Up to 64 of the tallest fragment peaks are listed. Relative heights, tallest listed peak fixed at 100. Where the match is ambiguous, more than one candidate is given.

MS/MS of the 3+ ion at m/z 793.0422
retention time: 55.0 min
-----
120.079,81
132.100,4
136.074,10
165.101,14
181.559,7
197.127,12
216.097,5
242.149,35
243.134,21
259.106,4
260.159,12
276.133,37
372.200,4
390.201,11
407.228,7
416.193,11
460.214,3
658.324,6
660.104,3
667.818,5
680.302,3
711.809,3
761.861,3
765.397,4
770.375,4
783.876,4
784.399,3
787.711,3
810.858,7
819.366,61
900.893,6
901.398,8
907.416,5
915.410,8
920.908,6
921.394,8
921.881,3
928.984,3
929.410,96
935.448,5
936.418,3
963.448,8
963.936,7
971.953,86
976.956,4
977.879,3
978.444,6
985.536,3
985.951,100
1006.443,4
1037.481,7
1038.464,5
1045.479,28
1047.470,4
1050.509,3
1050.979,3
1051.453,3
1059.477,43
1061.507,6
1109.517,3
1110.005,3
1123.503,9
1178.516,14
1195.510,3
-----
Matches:
1. NTRATNYNAGDRSTDYGIFQI	confident, 99%
Mods: none; Explained intensity: 71%; Bond coverage: 13 of 20; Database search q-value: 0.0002; Protein: Lysozyme C (LYZ, P61626); Protein positions: 57-77; Organism: Homo sapiens; Observed mass: 2376.105 Da
Annotation: 132.100 = y1, 260.159 = y2, 407.228 = y3, 216.097 = b2, 372.200 = b3, 658.324 = b6, 935.448 = b8, 1178.516 = b11, 667.818 = b12++, 761.861 = b14++, 819.366 = b15++, 900.893 = b16++, 929.410 = b17++, 985.951 = b18++, 1059.477 = b19++, 1123.503 = b20++, 242.149 = y2-H2O, 243.134 = y2-NH3, 390.201 = y3-NH3, 1045.479 = b10-H2O, 810.858 = b15-NH3++, 920.908 = b17-NH3++, 976.956 = b18-H2O++, 1050.979 = b19-NH3++, 276.133 = int(FQ), 460.214 = int(DRST), 120.079 = immonium F, 136.074 = immonium Y, 901.398 = b16++ isotope

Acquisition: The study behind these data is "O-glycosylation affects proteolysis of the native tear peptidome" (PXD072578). Source organism: Homo sapiens. Experimental condition: material: tear fluid; extract: endogenous peptides (10 kDa filtrate). Data were acquired on peptides that had not been treated with a protease. Peptides were fragmented with HCD and the spectra were recorded on Orbitrap Eclipse.